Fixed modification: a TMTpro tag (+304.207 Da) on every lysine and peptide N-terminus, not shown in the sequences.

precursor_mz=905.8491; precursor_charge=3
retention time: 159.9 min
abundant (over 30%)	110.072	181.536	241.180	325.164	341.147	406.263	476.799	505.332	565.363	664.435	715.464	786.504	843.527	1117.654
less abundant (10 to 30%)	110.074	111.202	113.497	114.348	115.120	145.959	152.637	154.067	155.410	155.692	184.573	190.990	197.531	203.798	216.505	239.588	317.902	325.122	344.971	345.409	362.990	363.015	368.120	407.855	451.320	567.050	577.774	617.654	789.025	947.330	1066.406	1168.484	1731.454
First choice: TVPLAGHVGFDSLPDQLVNK
Match confidence: 0.90
PTMs: only the fixed ones; Precursor mass error: +0.1 ppm; Matched intensity: 37%; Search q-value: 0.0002; From protein: Septin-6 (Septin6, Q9R1T4); Location: 16-35; Species: Mus musculus; Measured neutral mass: 2714.525 Da
Peak identities: 451.320: y1+ +K, 565.363: y2+ +N, 664.435: y3+ +V, 1117.654: y7+, 406.263: b1+ +T, 505.332: b2+ +V, 715.464: b4+ +PL, 786.504: b5+ +A, 843.527: b6+ +G, 341.147: internal PDQ, 110.072: H immonium

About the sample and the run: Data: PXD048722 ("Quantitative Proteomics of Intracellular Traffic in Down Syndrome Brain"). Organism: Mus musculus. Sample conditions: strain: Ts65Dn x B6C3F1 offspring; material: cerebral cortex synaptic fraction; extract: Triton-insoluble synaptic fraction. The peptides result from digestion with trypsin. Mass spectrometer used: Orbitrap Fusion.